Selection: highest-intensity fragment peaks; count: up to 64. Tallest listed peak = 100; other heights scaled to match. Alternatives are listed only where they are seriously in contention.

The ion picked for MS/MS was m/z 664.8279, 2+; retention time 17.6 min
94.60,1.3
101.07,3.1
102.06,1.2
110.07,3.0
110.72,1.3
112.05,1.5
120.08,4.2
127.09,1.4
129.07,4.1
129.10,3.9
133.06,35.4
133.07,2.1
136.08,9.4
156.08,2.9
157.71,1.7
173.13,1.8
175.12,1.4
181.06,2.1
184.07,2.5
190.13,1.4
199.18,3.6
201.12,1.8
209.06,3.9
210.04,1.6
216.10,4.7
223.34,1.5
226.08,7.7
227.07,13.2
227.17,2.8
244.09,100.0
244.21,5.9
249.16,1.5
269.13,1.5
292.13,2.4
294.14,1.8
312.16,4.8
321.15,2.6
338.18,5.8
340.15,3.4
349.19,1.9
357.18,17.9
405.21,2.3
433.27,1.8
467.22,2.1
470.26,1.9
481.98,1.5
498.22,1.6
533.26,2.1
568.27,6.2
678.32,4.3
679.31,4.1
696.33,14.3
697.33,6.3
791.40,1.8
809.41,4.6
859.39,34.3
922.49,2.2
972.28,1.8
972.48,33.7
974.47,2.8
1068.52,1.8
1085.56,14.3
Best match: DQILYQTERY (prob. 99%)
Modified residues: none | Monoisotopic mass: 1327.6408 Da | Share of listed intensity explained: 70% | Backbone bonds with an ion: 7 of 9 | From protein: Malectin (MLEC, Q14165) | Protein's organism: Homo sapiens | Precursor neutral mass: 1327.641 Da | Residues whose order the peaks leave open: D1-Q2, R9-Y10
Matched peaks: y2 (338.18) | y3 (467.22) | y4 (568.27) | y5 (696.33) | y6 (859.39) | y7 (972.48) | y8 (1085.56) | b2 (244.09) | b3 (357.18) | b4 (470.26) | y2-17 (321.15) | y5-18 (678.32) | y5-17 (679.31) | b2-18 (226.08) | b2-17 (227.07) | b3-17 (340.15) | a2 (216.10) | internal-IL-28 (199.18) | internal-IL (227.17) | internal-YQ (292.13) | internal-LYQ (405.21) | imm. Q (101.07) | imm. E (102.06) | imm. Y (136.08)

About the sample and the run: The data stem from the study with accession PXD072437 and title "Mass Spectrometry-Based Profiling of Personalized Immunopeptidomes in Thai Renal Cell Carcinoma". The sample comes from Homo sapiens. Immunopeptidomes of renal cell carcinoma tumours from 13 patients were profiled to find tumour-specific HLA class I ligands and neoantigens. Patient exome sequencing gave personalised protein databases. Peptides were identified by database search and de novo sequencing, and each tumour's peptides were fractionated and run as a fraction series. Sample conditions: material: kidney tumour tissue; clinical group: renal cell carcinoma; extract: HLA class I immunopeptides (W6/32 immunoprecipitation); fraction: 2. Protease treatment was omitted before the peptides were measured. Data acquired on Q Exactive HF.